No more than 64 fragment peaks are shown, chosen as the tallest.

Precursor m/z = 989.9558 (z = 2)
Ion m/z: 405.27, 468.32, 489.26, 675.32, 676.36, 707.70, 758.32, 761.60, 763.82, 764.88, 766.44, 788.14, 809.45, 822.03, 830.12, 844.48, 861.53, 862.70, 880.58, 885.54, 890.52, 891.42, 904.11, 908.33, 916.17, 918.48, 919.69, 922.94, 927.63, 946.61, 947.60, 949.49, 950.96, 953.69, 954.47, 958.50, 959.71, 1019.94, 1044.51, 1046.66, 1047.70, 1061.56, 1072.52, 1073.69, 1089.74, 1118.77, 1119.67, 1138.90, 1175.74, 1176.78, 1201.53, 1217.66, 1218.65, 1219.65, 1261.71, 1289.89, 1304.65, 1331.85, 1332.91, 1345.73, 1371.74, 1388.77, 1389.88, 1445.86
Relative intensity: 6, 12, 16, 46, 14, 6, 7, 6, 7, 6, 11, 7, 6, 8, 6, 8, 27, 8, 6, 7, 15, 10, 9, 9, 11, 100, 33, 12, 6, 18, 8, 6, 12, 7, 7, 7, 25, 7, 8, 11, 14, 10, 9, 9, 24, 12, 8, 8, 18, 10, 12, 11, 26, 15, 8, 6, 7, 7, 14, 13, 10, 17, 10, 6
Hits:
#1 FQEWGLEK[Carbamyl]GWGENAER (0.90)
Molecular formula: C88H123N25O28 | Theoretical neutral mass: 1977.8969 Da | Cleavages seen: 9 of 15 | Order taken from the database: F1-E3, G11-E12, N13-R16
Assigned peaks: 489.26 [y4], 675.32 [y6], 861.53 [y7], 918.48 [y8], 1089.74 [y9], 1218.65 [y10], 1331.85 [y11], 1388.77 [y12], 788.14 [y13^2], 405.27 [b3], 761.60 [b6], 890.52 [b7], 1061.56 [b8], 1118.77 [b9], 1304.65 [b10], 844.48 [y7-NH3], 1371.74 [y12-NH3], 1044.51 [b8-NH3], 676.36 [y6 isotope], 862.70 [y7 isotope], 891.42 [b7 isotope], 1119.67 [b9 isotope], 1219.65 [y10 isotope], 1389.88 [y12 isotope]

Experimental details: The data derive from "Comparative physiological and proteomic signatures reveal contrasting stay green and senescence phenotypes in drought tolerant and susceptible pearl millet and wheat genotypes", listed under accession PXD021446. Organisms in this study: Triticum aestivum and [Pennisetum] glaucum subsp. monodii. Recorded for this sample: extract: total protein, SDS-PAGE pre-fractionated, in-gel tryptic digest. Protease for the digest: trypsin. Fragmentation was carried out by CID, with LTQ Orbitrap Elite as the instrument. Fragment masses are of low resolution, good to about 0.5 m/z.